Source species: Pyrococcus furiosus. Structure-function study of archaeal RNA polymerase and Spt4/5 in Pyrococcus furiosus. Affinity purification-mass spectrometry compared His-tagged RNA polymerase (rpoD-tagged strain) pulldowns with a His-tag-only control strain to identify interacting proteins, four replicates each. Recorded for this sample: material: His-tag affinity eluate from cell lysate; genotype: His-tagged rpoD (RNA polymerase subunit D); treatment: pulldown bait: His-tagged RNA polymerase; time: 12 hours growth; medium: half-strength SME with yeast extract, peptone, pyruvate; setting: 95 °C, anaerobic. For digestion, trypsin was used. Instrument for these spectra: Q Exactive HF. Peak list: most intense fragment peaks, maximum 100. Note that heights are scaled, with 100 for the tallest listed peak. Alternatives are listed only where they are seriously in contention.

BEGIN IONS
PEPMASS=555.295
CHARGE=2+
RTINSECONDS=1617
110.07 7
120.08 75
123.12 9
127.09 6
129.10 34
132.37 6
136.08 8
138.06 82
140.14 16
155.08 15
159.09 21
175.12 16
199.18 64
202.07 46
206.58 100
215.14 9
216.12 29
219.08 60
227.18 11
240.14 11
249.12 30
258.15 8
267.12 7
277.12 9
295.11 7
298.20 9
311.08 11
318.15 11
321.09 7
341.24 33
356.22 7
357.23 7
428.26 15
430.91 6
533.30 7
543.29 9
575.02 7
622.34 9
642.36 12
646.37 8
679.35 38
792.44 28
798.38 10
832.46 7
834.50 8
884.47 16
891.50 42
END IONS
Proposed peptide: AM[Oxidation]VIGTQFAR
ID confidence: 99%
Modifications: oxidation on M2
Formula: C48H80N14O14S
Calculated monoisotopic mass: 1108.5699 Da
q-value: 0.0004
Measured neutral mass: 1108.575 Da
Stretches of unproven order: A1-M2, T6-A9
Fragment ions: imm(F) (120.08), b2+ (219.08), y8+ (891.50), y6+ (679.35), y7+ (792.44), y1+ (175.12), b2-CH4SO+ (155.08), b3+ (318.15), y5+ (622.34)